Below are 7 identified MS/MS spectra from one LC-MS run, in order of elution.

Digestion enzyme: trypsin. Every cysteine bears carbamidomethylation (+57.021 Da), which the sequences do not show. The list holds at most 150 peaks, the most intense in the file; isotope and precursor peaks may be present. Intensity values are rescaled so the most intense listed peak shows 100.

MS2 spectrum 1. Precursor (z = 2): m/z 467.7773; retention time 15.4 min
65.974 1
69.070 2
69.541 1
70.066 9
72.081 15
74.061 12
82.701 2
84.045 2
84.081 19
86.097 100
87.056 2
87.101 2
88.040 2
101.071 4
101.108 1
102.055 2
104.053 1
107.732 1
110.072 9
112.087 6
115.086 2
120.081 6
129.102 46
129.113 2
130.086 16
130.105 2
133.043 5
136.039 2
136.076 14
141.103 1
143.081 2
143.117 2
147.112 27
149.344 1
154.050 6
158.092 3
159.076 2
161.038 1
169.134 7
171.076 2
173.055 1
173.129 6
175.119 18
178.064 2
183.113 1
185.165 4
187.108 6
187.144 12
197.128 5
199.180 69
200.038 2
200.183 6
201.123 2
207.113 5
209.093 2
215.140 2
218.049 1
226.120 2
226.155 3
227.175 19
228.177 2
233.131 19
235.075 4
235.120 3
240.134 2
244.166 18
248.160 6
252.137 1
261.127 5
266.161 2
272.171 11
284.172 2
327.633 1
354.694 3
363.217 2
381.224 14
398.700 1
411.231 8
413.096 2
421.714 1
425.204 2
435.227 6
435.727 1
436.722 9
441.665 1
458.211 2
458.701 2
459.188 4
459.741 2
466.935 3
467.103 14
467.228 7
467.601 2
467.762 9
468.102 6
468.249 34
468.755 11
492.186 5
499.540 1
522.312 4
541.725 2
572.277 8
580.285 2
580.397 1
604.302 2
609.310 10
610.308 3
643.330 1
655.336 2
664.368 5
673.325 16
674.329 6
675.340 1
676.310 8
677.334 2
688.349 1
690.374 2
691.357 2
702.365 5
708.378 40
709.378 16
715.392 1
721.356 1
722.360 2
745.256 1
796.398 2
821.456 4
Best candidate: IIVNNPHK, 95%
Monoisotopic mass: 933.5396 Da
Precursor error: +0.5 ppm
Share of listed intensity explained: 51%
Bonds covered: 6 of 7
Order not fixed by the main ion series: none
Labelled peaks: imm. P at 70.066, imm. V at 72.081, imm. K-NH3 at 84.081, imm. L/I at 86.097, imm. N at 87.056, imm. L/I isotope at 87.101, imm. K at 101.108, imm. H at 110.072, y1-H2O at 129.102, y1-NH3 at 130.086, y1-H2O isotope at 130.105, y1 at 147.112, a2 at 199.180, a2 isotope at 200.183, b2 at 227.175, b2 isotope at 228.177, internal-PH at 235.120, y2-H2O at 266.161, y2 at 284.172, y6 2+ at 354.694, y3 at 381.224, y7 2+ at 411.231, y5 at 609.310, y5 isotope at 610.308, y6-NH3 at 691.357, y6 at 708.378, y6 isotope at 709.378, y7 at 821.456

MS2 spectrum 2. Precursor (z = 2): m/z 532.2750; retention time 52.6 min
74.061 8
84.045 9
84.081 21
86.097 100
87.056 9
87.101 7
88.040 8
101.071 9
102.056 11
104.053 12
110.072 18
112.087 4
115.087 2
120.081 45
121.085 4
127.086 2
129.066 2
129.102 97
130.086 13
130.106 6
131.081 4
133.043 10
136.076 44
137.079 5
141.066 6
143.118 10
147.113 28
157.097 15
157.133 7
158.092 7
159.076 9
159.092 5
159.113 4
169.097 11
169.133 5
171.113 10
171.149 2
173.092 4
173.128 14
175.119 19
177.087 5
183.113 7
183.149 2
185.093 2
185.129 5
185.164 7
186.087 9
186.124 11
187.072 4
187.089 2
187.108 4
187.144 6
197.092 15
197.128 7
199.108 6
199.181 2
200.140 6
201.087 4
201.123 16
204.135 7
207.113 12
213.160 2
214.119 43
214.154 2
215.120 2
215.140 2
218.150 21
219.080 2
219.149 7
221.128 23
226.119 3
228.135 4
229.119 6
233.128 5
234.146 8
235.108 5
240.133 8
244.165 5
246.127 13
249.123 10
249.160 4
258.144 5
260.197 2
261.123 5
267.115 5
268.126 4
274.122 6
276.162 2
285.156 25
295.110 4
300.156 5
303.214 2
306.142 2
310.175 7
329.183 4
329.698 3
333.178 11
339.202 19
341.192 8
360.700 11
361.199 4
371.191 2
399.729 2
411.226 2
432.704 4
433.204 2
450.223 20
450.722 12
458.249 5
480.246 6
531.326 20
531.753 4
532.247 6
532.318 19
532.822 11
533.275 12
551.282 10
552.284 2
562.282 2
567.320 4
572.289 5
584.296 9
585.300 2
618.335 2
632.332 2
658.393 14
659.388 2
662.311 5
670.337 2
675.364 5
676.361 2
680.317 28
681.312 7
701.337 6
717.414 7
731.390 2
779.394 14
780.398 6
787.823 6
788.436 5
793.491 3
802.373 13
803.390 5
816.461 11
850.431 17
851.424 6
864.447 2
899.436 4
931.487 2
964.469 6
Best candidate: VNAVEAFDAK, 99%
Monoisotopic mass: 1062.5346 Da
Precursor error: +0.8 ppm
Share of listed intensity explained: 34%
Bonds covered: 8 of 9
Order not fixed by the main ion series: V4-E5
Labelled peaks: imm. E-H2O at 84.045, imm. K-NH3 at 84.081, imm. N at 87.056, imm. D at 88.040, imm. E at 102.056, imm. F at 120.081, imm. F isotope at 121.085, y1-H2O at 129.102, y1-NH3 at 130.086, y1-H2O isotope at 130.106, y1 at 147.113, a2 at 186.124, b2-NH3 at 197.092, y2-H2O at 200.140, y2-NH3 at 201.123, b2 at 214.119, b2 isotope at 215.120, y2 at 218.150, b3-NH3 at 268.126, b3 at 285.156, internal-AVE at 300.156, y3 at 333.178, internal-AVEA at 371.191, y4 at 480.246, y5 at 551.282, y5 isotope at 552.284, y6-H2O at 662.311, y7 at 779.394, y7 isotope at 780.398, y8 at 850.431, y9 at 964.469

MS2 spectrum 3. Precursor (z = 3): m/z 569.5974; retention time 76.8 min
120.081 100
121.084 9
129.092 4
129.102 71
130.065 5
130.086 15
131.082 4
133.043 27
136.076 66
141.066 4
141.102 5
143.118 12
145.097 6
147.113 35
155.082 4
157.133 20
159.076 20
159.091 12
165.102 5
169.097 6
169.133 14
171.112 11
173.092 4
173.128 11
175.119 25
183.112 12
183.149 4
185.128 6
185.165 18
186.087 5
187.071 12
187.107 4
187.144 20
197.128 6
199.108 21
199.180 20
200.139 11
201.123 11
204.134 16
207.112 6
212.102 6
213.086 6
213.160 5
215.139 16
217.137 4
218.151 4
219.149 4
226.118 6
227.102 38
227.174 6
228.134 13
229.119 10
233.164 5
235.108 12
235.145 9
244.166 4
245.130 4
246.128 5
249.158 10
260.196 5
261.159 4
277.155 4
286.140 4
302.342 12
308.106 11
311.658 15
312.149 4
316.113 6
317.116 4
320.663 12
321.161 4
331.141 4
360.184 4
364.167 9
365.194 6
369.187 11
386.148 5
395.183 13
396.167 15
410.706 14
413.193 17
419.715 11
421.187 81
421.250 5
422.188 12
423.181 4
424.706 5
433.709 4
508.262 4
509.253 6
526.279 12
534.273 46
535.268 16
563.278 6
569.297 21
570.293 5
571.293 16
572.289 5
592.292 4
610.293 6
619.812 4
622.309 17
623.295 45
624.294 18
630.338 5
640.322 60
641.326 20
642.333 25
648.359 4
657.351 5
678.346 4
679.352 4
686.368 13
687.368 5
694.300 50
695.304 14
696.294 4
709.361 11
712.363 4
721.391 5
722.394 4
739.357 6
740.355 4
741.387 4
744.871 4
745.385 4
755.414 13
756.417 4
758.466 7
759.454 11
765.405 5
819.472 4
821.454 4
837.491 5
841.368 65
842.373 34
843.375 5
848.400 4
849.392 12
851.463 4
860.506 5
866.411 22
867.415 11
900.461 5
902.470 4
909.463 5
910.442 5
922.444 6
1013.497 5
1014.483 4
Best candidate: QFHINPEFCIGCGK, 99%
Monoisotopic mass: 1705.7705 Da
Precursor error: -0.1 ppm
Share of listed intensity explained: 57%
Bonds covered: 11 of 13
Order not fixed by the main ion series: Q1-H3
Labelled peaks: imm. F at 120.081, imm. F isotope at 121.084, y1-H2O at 129.102, y1-NH3 at 130.086, imm. C(cam) at 133.043, internal-IG-CO at 143.118, y1 at 147.113, internal-IG at 171.112, y2-NH3 at 187.107, internal-PE-CO at 199.108, internal-IN-CO at 200.139, y2 at 204.134, internal-NP at 212.102, internal-PE at 227.102, internal-IN at 228.134, internal-FC at 308.106, b5-H2O 2+ at 311.658, b5-NH3 2+ at 312.149, b5 2+ at 320.663, b5 2+ isotope at 321.161, internal-CIG at 331.141, b6-H2O 2+ at 360.184, y3 at 364.167, internal-HIN at 365.194, b6 2+ at 369.187, b3-H2O at 395.183, b3-NH3 at 396.167, b3 at 413.193, y4 at 421.187, y4 isotope at 422.188, b7-H2O 2+ at 424.706, b7 2+ at 433.709, b4-H2O at 508.262, b4-NH3 at 509.253, b4 at 526.279, y5 at 534.273, b5-H2O at 622.309, b5-NH3 at 623.295, b5-NH3 isotope at 624.294, b5 at 640.322, b5 isotope at 641.326, y6 at 694.300, y6 isotope at 695.304, y7 at 841.368, y7 isotope at 842.373, y7 2nd isotope at 843.375, b7-H2O at 848.400, b7-NH3 at 849.392, b7 at 866.411, b7 isotope at 867.415, b8 at 1013.497

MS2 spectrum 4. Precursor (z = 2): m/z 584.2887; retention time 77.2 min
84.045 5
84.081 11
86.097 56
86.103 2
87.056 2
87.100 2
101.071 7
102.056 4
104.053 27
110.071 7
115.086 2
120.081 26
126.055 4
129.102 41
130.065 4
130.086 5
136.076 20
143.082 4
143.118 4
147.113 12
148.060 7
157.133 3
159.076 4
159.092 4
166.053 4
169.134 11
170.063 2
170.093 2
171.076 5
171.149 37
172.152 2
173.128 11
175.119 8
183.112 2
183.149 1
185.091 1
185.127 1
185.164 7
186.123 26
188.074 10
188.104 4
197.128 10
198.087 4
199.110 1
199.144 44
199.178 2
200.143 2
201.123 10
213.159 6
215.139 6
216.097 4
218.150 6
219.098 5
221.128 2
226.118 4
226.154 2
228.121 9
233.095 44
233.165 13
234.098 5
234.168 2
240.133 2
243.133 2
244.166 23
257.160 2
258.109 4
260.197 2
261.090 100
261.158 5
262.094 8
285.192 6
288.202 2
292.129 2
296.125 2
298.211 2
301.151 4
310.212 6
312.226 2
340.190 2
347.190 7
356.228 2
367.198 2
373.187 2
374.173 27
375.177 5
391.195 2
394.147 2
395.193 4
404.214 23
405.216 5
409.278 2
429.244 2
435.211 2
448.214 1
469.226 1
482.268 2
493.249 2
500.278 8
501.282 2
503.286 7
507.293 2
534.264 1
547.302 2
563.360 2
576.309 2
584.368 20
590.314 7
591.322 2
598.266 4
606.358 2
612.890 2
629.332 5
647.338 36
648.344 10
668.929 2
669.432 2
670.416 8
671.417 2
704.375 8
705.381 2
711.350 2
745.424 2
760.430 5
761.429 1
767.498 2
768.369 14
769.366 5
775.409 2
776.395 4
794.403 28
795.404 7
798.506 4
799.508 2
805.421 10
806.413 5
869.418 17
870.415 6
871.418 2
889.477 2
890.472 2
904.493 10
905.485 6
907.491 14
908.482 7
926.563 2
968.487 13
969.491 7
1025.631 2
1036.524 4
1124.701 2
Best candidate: MELFGSVGKAE, 99%
Monoisotopic mass: 1166.5642 Da
Precursor error: -1.1 ppm
Share of listed intensity explained: 48%
Bonds covered: 10 of 10
Order not fixed by the main ion series: none
Labelled peaks: imm. E-H2O at 84.045, imm. K-NH3 at 84.081, imm. L/I at 86.097, imm. L/I isotope at 87.100, imm. E at 102.056, imm. M at 104.053, imm. F at 120.081, y1 at 148.060, internal-GK at 186.123, internal-EL-CO at 215.139, y2 at 219.098, a2 at 233.095, internal-LF-CO at 233.165, a2 isotope at 234.098, internal-LF-CO isotope at 234.168, internal-EL at 243.133, internal-GKA at 257.160, b2 at 261.090, internal-LF at 261.158, b2 isotope at 262.094, internal-VGK at 285.192, internal-FGS at 292.129, internal-GSVG at 301.151, y3 at 347.190, internal-VGKA at 356.228, b3 at 374.173, b3 isotope at 375.177, internal-FGSV at 391.195, y4 at 404.214, internal-LFGS at 405.216, y5 at 503.286, y6 at 590.314, y6 isotope at 591.322, y7-H2O at 629.332, y7 at 647.338, y7 isotope at 648.344, y8-H2O at 776.395, y8 at 794.403, y8 isotope at 795.404, y9-H2O at 889.477, y9-NH3 at 890.472, y9 at 907.491, y10 at 1036.524
Looks chimeric with: VVVTGIEM(ox)FR (2+, m/z 583.82): y1 at 175.119, b2 at 199.144, b3 at 298.211, y3 at 469.226, y4 at 598.266, y5 at 711.350, y6 at 768.369, y7 at 869.418, y8 at 968.487

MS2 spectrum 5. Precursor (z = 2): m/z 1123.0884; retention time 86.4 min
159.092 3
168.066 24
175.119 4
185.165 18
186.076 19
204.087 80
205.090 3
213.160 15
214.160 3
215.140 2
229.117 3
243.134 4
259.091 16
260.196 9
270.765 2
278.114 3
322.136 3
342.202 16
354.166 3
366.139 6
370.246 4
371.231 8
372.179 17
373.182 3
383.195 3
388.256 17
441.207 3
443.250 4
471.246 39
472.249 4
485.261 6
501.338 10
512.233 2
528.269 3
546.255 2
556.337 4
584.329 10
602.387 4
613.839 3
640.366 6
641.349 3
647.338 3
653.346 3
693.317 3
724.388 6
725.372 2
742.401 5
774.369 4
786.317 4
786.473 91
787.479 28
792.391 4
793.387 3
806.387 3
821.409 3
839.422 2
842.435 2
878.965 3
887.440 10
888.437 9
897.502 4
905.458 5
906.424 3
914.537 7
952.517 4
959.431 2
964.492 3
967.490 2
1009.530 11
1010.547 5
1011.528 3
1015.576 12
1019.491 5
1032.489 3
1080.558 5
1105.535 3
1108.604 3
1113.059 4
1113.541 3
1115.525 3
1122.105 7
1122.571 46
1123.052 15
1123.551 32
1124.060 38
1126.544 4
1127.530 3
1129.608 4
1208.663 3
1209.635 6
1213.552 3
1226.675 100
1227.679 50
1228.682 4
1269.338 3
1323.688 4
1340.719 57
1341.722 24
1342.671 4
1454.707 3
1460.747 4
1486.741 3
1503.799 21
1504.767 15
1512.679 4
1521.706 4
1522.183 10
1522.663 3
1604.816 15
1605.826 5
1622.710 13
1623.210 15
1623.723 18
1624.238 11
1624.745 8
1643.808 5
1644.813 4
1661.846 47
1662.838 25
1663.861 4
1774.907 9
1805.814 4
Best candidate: VIEEIGTYNPNTQPSTIQIK, 99%
Monoisotopic mass: 2244.1638 Da
Precursor error: -0.7 ppm
Share of listed intensity explained: 60%
Bonds covered: 16 of 19
Order not fixed by the main ion series: V1-I2, P14-S15, I19-K20
Labelled peaks: a2 at 185.165, b2 at 213.160, internal-TI at 215.140, internal-IE at 243.134, internal-EE at 259.091, y2 at 260.196, internal-YN at 278.114, b3 at 342.202, internal-IEE-H2O at 354.166, y3-H2O at 370.246, y3-NH3 at 371.231, internal-IEE at 372.179, internal-IEE isotope at 373.182, y3 at 388.256, internal-PNTQ at 441.207, a4 at 443.250, b4 at 471.246, b4 isotope at 472.249, internal-IEEI at 485.261, y4 at 501.338, a5 at 556.337, b5 at 584.329, y5 at 602.387, y11 2+ at 613.839, internal-PSTIQI at 640.366, b6 at 641.349, b7-H2O at 724.388, b7 at 742.401, y7 at 786.473, y7 isotope at 787.479, y16-H2O 2+ at 878.965, b8-H2O at 887.440, b8-H2O isotope at 888.437, y8-NH3 at 897.502, b8 at 905.458, y8 at 914.537, y9 at 1015.576, b9 at 1019.491, y10 at 1129.608, y11-H2O at 1208.663, y11-NH3 at 1209.635, b11-NH3 at 1213.552, y11 at 1226.675, y11 isotope at 1227.679, y11 2nd isotope at 1228.682, y12-NH3 at 1323.688, y12 at 1340.719, y12 isotope at 1341.722, y13-NH3 at 1486.741, y13 at 1503.799, y14 at 1604.816, y14 isotope at 1605.826, b15 at 1643.808, b15 isotope at 1644.813, y15 at 1661.846, y15 isotope at 1662.838, y16 at 1774.907

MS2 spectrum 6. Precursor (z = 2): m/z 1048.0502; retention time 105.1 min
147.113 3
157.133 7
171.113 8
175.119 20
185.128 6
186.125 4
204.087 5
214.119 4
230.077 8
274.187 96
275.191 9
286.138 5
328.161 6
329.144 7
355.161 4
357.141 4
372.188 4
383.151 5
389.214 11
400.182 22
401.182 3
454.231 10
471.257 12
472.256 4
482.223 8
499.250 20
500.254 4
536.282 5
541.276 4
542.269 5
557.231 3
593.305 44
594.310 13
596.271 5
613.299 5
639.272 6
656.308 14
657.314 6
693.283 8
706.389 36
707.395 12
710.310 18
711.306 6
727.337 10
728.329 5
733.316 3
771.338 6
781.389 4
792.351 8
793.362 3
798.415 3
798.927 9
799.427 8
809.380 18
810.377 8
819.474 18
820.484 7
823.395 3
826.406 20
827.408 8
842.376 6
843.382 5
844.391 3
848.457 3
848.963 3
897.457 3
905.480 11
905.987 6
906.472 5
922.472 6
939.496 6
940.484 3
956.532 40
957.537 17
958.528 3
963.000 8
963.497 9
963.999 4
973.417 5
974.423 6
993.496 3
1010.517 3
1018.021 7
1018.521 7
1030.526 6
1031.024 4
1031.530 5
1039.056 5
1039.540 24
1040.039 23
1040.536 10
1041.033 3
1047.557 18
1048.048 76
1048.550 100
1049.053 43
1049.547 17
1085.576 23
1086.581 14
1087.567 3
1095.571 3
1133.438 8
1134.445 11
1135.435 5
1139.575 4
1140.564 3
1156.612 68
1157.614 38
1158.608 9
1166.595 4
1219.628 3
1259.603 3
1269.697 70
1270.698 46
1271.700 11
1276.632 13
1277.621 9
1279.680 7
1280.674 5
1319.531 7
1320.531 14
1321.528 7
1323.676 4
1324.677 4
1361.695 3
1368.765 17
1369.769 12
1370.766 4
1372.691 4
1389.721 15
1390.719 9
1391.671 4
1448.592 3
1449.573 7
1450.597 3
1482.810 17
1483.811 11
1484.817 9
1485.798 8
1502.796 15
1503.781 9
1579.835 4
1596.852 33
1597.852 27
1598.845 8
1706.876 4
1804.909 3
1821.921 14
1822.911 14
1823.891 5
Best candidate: AVDNVNNVIAEHIIGFDVR, 99%
Monoisotopic mass: 2094.0858 Da
Precursor error: +0.0 ppm
Share of listed intensity explained: 81%
Bonds covered: 17 of 18
Order not fixed by the main ion series: A1-V2
Labelled peaks: internal-IA-CO at 157.133, b2 at 171.113, y1 at 175.119, internal-IA at 185.128, internal-NV-CO at 186.125, internal-NV at 214.119, internal-DN at 230.077, y2 at 274.187, y2 isotope at 275.191, b3 at 286.138, internal-NVN at 328.161, internal-VDN at 329.144, y3-NH3 at 372.188, b4-NH3 at 383.151, y3 at 389.214, b4 at 400.182, b4 isotope at 401.182, a5 at 471.257, a5 isotope at 472.256, b5-NH3 at 482.223, b5 at 499.250, b5 isotope at 500.254, y4 at 536.282, y5 at 593.305, y5 isotope at 594.310, b6-NH3 at 596.271, b6 at 613.299, y6 at 706.389, y6 isotope at 707.395, b7-NH3 at 710.310, b7-NH3 isotope at 711.306, b7 at 727.337, a8 at 798.415, y14 2+ at 798.927, y14 2+ isotope at 799.427, b8-NH3 at 809.380, b8-NH3 isotope at 810.377, y7 at 819.474, y7 isotope at 820.484, b8 at 826.406, b8 isotope at 827.408, y15 2+ at 848.457, y15 2+ isotope at 848.963, y16 2+ at 905.480, y16 2+ isotope at 905.987, b9-NH3 at 922.472, b9 at 939.496, y8 at 956.532, y8 isotope at 957.537, y17 2+ at 963.000, y17 2+ isotope at 963.497, y17 2+ 2nd isotope at 963.999, b10-NH3 at 993.496, b10 at 1010.517, prec-H2O 2+ at 1039.056, prec-NH3 2+ at 1039.540, prec-NH3 2+ isotope at 1040.039, prec-NH3 2+ 2nd isotope at 1040.536, prec-NH3 2+ 3rd isotope at 1041.033, prec 2+ at 1048.048, prec 2+ isotope at 1048.550, prec 2+ 2nd isotope at 1049.053, prec 2+ 3rd isotope at 1049.547, y9 at 1085.576, y9 isotope at 1086.581, b11 at 1139.575, y10 at 1156.612, y10 isotope at 1157.614, y10 2nd isotope at 1158.608, b12-NH3 at 1259.603, y11 at 1269.697, y11 isotope at 1270.698, y11 2nd isotope at 1271.700, b12 at 1276.632, y12 at 1368.765, y12 isotope at 1369.769, y12 2nd isotope at 1370.766, b13-NH3 at 1372.691, b13 at 1389.721, b13 isotope at 1390.719, y13 at 1482.810, y13 isotope at 1483.811, y13 2nd isotope at 1484.817, b14 at 1502.796, y14-NH3 at 1579.835, y14 at 1596.852, y14 isotope at 1597.852, y14 2nd isotope at 1598.845, b16 at 1706.876, b17 at 1821.921, b17 isotope at 1822.911

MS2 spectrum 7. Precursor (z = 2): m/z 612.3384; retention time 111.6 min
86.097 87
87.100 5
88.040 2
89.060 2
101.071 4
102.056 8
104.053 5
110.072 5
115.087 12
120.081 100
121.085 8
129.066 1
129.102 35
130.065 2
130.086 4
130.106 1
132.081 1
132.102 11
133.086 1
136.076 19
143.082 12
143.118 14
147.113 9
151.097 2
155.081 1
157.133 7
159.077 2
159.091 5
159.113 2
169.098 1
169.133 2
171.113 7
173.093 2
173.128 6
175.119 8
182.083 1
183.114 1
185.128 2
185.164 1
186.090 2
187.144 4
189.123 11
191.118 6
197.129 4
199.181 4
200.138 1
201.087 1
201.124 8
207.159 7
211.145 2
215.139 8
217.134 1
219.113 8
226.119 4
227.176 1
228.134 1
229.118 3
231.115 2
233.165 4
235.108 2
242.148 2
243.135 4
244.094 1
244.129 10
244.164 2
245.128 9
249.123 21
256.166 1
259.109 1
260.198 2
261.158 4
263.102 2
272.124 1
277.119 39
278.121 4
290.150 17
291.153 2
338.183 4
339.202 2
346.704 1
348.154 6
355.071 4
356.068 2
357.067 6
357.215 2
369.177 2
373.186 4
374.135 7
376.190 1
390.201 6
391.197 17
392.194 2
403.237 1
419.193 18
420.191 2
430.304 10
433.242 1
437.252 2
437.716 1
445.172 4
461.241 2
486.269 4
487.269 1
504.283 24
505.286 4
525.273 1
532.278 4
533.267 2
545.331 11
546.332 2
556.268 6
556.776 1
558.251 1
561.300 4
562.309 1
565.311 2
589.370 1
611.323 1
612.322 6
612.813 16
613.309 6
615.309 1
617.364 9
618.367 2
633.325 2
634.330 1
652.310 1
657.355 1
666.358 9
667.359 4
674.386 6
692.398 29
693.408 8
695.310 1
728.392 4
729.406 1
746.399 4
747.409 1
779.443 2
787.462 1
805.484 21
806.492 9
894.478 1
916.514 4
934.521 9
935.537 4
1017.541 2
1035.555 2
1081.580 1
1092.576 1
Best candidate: AAFEIFDKLGL, 99%
Monoisotopic mass: 1222.6598 Da
Precursor error: +2.0 ppm
Share of listed intensity explained: 62%
Bonds covered: 8 of 10
Order not fixed by the main ion series: K8-L9
Labelled peaks: imm. L/I at 86.097, imm. L/I isotope at 87.100, imm. D at 88.040, imm. E at 102.056, a2 at 115.087, imm. F at 120.081, imm. F isotope at 121.085, y1 at 132.102, b2 at 143.082, y2-H2O at 171.113, y2 at 189.123, internal-AF-CO at 191.118, internal-EI-CO at 215.139, internal-AF at 219.113, internal-IF-CO at 233.165, internal-FD-CO at 235.108, internal-EI at 243.135, internal-DK at 244.129, internal-FE-CO at 249.123, internal-FE-H2O at 259.109, internal-IF at 261.158, internal-FD at 263.102, internal-FE at 277.119, internal-FE isotope at 278.121, b3 at 290.150, b3 isotope at 291.153, y6 2+ at 346.704, internal-AFE at 348.154, internal-DKL at 357.215, internal-IFD at 376.190, internal-FEI at 390.201, a4 at 391.197, b4 at 419.193, y4 at 430.304, internal-AFEI at 461.241, a5 at 504.283, a5 isotope at 505.286, b5 at 532.278, y5 at 545.331, y5 isotope at 546.332, y6-H2O at 674.386, y6 at 692.398, y6 isotope at 693.408, y7 at 805.484, y7 isotope at 806.492, y8-H2O at 916.514, y8 at 934.521, b9-H2O at 1017.541, b9 at 1035.555, b10 at 1092.576